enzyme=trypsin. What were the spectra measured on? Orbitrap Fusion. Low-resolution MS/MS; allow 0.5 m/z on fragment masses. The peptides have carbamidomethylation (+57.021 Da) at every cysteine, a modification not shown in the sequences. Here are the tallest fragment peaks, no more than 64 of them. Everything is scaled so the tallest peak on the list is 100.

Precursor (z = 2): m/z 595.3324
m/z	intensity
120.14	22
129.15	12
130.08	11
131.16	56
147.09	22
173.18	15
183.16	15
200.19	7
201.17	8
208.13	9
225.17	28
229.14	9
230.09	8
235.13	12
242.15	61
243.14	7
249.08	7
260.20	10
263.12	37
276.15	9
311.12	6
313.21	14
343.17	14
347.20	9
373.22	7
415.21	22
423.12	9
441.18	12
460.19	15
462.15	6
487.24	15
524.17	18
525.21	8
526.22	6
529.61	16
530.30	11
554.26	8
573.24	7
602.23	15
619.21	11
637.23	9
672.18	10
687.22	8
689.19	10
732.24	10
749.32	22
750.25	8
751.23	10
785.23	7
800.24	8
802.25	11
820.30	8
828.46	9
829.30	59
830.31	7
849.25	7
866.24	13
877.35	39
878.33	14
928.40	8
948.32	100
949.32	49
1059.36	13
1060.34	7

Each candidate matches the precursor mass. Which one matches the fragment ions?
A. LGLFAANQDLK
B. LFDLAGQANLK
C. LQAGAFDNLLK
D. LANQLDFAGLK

Option C. Number of matched b and y ions: 4 for A, 3 for B, 12 for C and 3 for D.

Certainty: 99%
Annotated peaks: 120.14 (immonium F) | 129.15 (y1-H2O) | 147.09 (y1) | 225.17 (b2-NH3) | 242.15 (b2) | 260.20 (y2) | 313.21 (b3) | 373.22 (y3) | 423.12 (b5-H2O) | 441.18 (b5) | 487.24 (y4) | 602.23 (y5) | 732.24 (y6-NH3) | 749.32 (y6) | 750.25 (y6 iso1) | 800.24 (b8-NH3) | 820.30 (y7) | 877.35 (y8) | 878.33 (y8 iso1) | 948.32 (y9) | 949.32 (y9 iso1)